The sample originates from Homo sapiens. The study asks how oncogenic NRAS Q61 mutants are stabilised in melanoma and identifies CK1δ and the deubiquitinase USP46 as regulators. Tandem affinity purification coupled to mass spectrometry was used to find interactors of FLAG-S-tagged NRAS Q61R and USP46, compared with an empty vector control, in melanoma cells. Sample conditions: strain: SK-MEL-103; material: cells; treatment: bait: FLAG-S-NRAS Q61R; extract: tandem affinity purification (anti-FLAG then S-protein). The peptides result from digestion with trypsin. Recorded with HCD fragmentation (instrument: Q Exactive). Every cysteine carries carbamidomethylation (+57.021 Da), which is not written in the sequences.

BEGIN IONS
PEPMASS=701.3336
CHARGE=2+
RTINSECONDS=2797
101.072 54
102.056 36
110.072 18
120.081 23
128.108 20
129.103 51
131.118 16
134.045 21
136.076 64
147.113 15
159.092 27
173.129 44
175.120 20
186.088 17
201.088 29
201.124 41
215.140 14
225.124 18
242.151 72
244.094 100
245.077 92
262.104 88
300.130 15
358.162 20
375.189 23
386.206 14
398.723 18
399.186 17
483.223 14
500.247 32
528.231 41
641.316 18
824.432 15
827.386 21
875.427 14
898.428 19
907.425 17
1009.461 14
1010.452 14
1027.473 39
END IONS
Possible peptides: {"SLGQNPTEAELQD": "near certain, 99%"}
Modifications: none
Theoretical neutral mass: 1400.6420 Da
Mass error: +7.6 ppm
Bonds covered: 8 of 12
Protein: Calmodulin-1 (CALM1, P0DP23)
Position in protein: 39-51
Neutral mass: 1400.653 Da
Cleavage: one end was not made by the enzyme
Interpreted peaks: {"134.045": "y1", "262.104": "y2", "375.189": "y3", "201.124": "b2", "386.206": "b4", "500.247": "b5", "827.386": "b8", "898.428": "b9", "1027.473": "b10", "244.094": "y2-H2O", "245.077": "y2-NH3", "358.162": "y3-NH3", "483.223": "b5-NH3", "1009.461": "b10-H2O", "1010.452": "b10-NH3", "173.129": "a2", "186.088": "int GQ", "201.088": "int EA", "242.151": "int LQ", "300.130": "int GQN", "399.186": "int PTEA", "528.231": "int PTEAE", "641.316": "int PTEAEL", "101.072": "Imm-Q", "102.056": "Imm-E"}